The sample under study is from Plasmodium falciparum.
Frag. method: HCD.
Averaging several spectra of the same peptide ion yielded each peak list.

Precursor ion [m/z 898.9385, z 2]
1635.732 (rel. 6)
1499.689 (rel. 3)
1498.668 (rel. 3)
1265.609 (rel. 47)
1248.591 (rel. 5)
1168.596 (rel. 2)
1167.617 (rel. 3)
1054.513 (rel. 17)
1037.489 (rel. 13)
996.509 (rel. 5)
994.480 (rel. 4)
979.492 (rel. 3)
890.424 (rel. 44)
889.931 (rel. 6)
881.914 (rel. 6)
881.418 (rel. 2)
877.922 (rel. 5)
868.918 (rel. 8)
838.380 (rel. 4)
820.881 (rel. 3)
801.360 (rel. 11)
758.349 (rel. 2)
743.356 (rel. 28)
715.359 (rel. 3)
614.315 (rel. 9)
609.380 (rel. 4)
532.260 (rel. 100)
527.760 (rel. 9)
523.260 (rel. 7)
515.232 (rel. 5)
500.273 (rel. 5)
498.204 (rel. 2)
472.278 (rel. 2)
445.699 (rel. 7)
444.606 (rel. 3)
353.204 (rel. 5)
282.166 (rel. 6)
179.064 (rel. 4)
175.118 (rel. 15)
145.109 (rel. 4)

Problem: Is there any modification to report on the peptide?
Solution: Yes, it carries an iTRAQ 4-plex tag on the N-terminus.

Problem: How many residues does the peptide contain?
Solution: It has 14 residues.

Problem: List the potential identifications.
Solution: (itraq4)-HAFNEPRPGDWGNR
Certainty: near certain

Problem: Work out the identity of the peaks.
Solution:
175.118 y1
532.260 y4
801.360 y7
1054.513 y9
527.760 y9 2+
758.349 y13 2+
282.166 b1
353.204 b2
500.273 b3
614.315 b4
743.356 b5
996.509 b7
1265.609 b10
515.232 y4-NH3
1037.489 y9-NH3
1498.668 y13-NH3
1248.591 b10-NH3
472.278 a3
715.359 a5
889.931 precursor-H2O 2+
890.424 precursor-NH3 2+
523.260 internal PRPGD
145.109 tag ion
1499.689 y13-NH3 M+1

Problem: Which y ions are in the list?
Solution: y1, y4, y7, y9 and y13.

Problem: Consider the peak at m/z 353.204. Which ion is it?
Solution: At m/z 353.204: b2, corresponding to the first 2 residues (HA), charge 1+.

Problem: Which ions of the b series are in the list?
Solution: b1, b2, b3, b4, b5, b7 and b10.